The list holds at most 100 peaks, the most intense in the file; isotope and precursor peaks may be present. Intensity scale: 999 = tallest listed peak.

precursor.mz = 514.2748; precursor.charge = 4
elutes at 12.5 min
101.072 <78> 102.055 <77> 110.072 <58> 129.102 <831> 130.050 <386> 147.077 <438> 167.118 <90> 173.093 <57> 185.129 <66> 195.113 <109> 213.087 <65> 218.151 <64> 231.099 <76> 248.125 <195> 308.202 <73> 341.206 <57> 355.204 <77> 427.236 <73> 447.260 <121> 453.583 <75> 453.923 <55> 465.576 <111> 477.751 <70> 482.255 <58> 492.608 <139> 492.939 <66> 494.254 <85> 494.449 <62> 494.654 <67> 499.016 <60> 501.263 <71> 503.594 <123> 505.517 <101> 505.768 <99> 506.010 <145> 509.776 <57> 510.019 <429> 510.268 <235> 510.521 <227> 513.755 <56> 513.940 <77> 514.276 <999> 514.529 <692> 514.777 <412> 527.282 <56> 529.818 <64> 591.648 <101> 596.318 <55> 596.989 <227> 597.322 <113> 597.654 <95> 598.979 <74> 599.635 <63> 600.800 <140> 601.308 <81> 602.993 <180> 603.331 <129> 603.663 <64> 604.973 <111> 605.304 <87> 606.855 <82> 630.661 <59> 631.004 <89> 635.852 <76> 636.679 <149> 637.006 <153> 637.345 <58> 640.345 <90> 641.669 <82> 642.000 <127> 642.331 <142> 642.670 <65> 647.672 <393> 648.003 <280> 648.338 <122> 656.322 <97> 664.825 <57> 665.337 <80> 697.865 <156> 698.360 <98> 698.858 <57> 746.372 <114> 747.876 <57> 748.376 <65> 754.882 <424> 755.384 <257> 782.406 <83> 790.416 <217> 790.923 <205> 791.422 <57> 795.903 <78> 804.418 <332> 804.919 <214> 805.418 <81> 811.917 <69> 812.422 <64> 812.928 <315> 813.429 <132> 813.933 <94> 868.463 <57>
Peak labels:
101.07 imm(Q)
102.06 imm(E)
130.05 y1-NH3
147.08 y1
173.09 internal-AT
213.09 internal-PD
231.10 y2-NH3
248.13 y2
355.20 b6-NH3^2+
427.24 b11^3+
447.26 y4
465.58 b12^3+
503.59 b13^3+
509.78 precursor-H2O^4+
510.02 precursor-NH3^4+
510.27 precursor-NH3^4+ iso1
510.52 precursor-NH3^4+ iso2
514.28 precursor^4+
514.53 precursor^4+ iso1
514.78 precursor^4+ iso2
600.80 y11^2+
602.99 b16^3+
603.33 b16^3+ iso1
603.66 b16^3+ iso2
604.97 y16^3+
605.30 y16^3+ iso1
636.68 b17^3+
640.35 b11^2+
647.67 y17^3+
648.00 y17^3+ iso1
648.34 y17^3+ iso2
656.32 y12-NH3^2+
664.83 y12^2+
697.87 b12^2+
698.36 b12^2+ iso1
698.86 b12^2+ iso2
746.37 b13-NH3^2+
754.88 b13^2+
755.38 b13^2+ iso1
795.90 b14-NH3^2+
804.42 b14^2+
804.92 b14^2+ iso1
805.42 b14^2+ iso2
868.46 b15^2+
ID: LKRAEQQGRPDDNVKATQ
Estimated confidence: 99%
Competing matches: none
Molecular formula: C84H144N30O30; Mass error: +1.8 ppm; Explained intensity: 59%; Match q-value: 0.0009; From protein: Adenylate kinase isoenzyme 5 (AK5, Q9Y6K8); Location: 255-272; Specificity: one end was not made by the enzyme; Order not fixed by the main ion series: R3-Q6, G8-D11

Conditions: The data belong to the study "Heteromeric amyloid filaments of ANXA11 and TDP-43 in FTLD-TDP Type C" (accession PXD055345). Sample from Homo sapiens. The sample: material: prefrontal cortex, sarkosyl-insoluble filament extract; clinical group: FTLD-TDP type C; extract: sarkosyl-insoluble, chymotrypsin digest; fraction: 1. Digestion was done with chymotrypsin. Instrument = Q Exactive Plus; fragmentation = HCD.